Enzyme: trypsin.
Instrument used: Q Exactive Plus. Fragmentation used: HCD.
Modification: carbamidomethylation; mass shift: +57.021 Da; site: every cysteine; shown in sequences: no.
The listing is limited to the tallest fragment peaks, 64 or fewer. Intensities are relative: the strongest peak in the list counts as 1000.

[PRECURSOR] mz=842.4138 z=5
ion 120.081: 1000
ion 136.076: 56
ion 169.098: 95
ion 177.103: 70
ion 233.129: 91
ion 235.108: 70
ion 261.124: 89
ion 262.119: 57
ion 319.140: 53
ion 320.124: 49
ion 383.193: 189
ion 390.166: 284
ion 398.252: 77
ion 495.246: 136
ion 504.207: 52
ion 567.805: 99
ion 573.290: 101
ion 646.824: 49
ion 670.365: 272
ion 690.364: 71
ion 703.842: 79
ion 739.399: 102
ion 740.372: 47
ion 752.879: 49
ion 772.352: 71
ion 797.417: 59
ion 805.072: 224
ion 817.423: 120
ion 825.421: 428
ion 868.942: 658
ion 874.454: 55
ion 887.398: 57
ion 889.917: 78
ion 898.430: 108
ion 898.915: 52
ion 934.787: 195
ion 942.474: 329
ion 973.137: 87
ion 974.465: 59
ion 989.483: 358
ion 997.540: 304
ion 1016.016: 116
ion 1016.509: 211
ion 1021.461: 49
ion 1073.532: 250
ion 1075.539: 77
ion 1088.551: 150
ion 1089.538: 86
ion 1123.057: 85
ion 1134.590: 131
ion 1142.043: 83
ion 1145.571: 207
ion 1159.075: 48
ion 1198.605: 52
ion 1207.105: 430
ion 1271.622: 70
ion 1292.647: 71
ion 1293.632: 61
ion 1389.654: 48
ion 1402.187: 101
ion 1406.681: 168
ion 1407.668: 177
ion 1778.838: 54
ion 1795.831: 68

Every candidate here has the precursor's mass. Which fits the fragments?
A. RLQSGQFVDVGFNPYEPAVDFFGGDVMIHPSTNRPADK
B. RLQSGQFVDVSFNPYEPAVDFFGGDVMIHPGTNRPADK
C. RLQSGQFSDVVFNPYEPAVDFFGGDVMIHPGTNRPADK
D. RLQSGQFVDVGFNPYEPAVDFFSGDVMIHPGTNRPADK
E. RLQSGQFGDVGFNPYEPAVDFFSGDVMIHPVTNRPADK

Answer E: RLQSGQFGDVGFNPYEPAVDFFSGDVMIHPVTNRPADK.

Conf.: confident
Peak annotations: 997.54 [y9]; 1134.59 [y10]; 567.81 [y10++]; 739.40 [y13++]; 825.42 [y15++]; 868.94 [y16++]; 942.47 [y17++]; 1016.02 [y18++]; 1073.53 [y19++]; 1123.06 [y20++]; 1207.11 [y22++]; 805.07 [y22+++]; 1271.62 [y23++]; 934.79 [y25+++]; 398.25 [b3]; 670.37 [b6]; 817.42 [b7]; 874.45 [b8]; 989.48 [b9]; 495.25 [b9++]; 1088.55 [b10]; 1145.57 [b11]; 573.29 [b11++]; 1292.65 [b12]; 646.82 [b12++]; 1406.68 [b13]; 703.84 [b13++]; 1795.83 [b16]; 898.43 [b16++]; 1198.61 [y22-NH3++]; 1389.65 [b13-NH3]; 1778.84 [b16-NH3]; 889.92 [b16-NH3++]; 169.10 [int(PA)]; 233.13 [int(PY-CO)]; 235.11 [int(FS)]; 261.12 [int(PY)]; 262.12 [int(FN)]; 319.14 [int(GFN)]; 320.12 [int(FGD)]; 383.19 [int(PAVD)]; 390.17 [int(PYE)]; 504.21 [int(NPYE)]; 120.08 [F immonium]; 136.08 [Y immonium]